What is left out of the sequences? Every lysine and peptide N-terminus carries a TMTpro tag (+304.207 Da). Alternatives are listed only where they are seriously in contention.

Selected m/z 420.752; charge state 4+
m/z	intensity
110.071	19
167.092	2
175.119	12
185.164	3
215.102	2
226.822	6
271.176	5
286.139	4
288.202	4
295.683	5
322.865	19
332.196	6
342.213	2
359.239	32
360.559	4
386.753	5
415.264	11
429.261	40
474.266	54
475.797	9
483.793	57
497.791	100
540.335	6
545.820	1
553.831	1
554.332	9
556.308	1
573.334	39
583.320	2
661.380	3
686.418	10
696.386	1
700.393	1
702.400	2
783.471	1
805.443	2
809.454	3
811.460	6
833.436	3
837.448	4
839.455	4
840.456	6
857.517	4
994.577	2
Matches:
1. ERPIGHLVDALR	99%
Mods: only the fixed ones | Matched intensity: 69% | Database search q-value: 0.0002
Explained peaks: 110.071 [imm(H)] | 175.119 [y1+] | 215.102 [internal-VD] | 271.176 [y2-NH3+] | 286.139 [internal-VDA] | 288.202 [y2+] | 295.683 [b2++] | 332.196 [b6+++] | 342.213 [y3-NH3+] | 359.239 [y3+] | 429.261 [b5++] | 474.266 [y4+] | 497.791 [b6++] | 545.820 [y10++] | 554.332 [b7++] | 556.308 [y5-NH3+] | 573.334 [y5+] | 661.380 [b9++] | 686.418 [y6+] | 783.471 [b4-NH3+] | 857.517 [b5+] | 994.577 [b6+]

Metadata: Digestion protease: trypsin. Which instrument? Orbitrap Fusion Lumos.